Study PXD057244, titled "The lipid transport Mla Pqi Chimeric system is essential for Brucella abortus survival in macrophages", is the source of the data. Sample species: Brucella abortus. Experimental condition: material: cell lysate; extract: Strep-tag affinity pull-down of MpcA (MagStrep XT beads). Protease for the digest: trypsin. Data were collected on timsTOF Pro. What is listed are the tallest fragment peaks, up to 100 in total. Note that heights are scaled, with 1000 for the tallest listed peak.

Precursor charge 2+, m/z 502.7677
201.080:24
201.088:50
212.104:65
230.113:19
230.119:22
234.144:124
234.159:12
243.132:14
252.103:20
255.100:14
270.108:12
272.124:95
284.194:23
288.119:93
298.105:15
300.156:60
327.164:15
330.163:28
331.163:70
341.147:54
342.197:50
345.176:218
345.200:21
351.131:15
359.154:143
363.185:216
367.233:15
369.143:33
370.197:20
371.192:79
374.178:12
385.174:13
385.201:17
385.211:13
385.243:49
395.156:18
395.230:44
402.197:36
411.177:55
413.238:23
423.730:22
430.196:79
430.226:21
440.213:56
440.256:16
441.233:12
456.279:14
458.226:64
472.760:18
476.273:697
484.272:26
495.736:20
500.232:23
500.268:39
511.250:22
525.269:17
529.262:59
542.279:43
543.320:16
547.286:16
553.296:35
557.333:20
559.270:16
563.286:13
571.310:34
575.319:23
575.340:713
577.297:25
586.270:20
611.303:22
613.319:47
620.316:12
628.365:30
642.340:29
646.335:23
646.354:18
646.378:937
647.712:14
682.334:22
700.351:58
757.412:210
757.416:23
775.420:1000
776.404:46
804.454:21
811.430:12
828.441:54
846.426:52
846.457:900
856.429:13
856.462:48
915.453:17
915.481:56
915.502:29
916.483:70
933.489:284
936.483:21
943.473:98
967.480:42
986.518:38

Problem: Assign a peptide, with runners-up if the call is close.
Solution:
  ASAEAVLESK, 99%

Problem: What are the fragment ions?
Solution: 775.42 y7 | 646.38 y6 | 846.46 y8 | 575.34 y5 | 476.27 y4 | 933.49 y9 | 345.18 y3-H2O | 363.19 y3 | 757.41 y7-H2O | 359.15 b4 | 234.14 y2 | 272.12 AEA internal | 288.12 SAE internal | 371.19 AEAV internal | 430.20 b5 | 331.16 a4 | 212.10 b3-H2O | 300.16 EAV internal | 529.26 b6 | 915.48 y9-H2O | 341.15 b4-H2O | 828.44 y8-H2O | 201.09 AE internal | 402.20 a5 | 628.37 y6-H2O | 642.34 b7 | 413.24 EAVL internal | 423.73 y8²⁺ | 511.25 b6-H2O | 557.33 y5-H2O | 230.11 b3 | 243.13 LE internal | 270.11 SAE-H2O internal

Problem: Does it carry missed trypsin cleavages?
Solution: The peptide contains none.

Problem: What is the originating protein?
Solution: ATP synthase subunit b (atpF, Q57EX8), residues 143 to 152.

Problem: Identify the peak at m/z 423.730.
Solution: That peak, m/z 423.730, is y8²⁺: the last 8 residues (AEAVLESK), charge 2+.